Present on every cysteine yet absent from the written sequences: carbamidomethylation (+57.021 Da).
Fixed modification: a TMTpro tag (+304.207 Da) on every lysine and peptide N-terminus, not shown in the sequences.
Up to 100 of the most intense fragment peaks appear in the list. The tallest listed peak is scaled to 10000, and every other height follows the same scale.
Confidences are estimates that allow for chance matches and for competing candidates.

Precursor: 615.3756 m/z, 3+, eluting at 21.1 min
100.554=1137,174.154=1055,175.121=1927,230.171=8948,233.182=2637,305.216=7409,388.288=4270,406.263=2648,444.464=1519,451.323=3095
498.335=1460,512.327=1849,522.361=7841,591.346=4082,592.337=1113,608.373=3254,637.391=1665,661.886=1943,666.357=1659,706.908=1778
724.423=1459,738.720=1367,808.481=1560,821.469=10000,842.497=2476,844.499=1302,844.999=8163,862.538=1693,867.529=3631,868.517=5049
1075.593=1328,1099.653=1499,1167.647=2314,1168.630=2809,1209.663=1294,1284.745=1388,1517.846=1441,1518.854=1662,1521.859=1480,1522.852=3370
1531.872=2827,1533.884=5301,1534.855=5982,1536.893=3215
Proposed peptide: TGQKPSDAK
Confidence: near certain, 99%
Formula: C62[13C]21H141N15[15N]6O24; Calculated monoisotopic mass: 1843.0985 Da; Error: +3.5 ppm; Matched intensity: 31%; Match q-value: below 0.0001; Protein's organism: Mus musculus
Interpreted peaks: 451.323: y1 | 522.361: y2 | 637.391: y3 | 724.423: y4 | 821.469: y5 | 406.263: b1 | 591.346: b3 | 512.327: b4 2+ | 661.886: b7 2+ | 305.216: cleaved tag

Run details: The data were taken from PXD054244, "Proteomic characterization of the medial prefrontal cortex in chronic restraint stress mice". The analysed material came from Mus musculus. Experimental condition: material: medial prefrontal cortex. Digestion protease: trypsin. Acquisition was done on Orbitrap Fusion Lumos.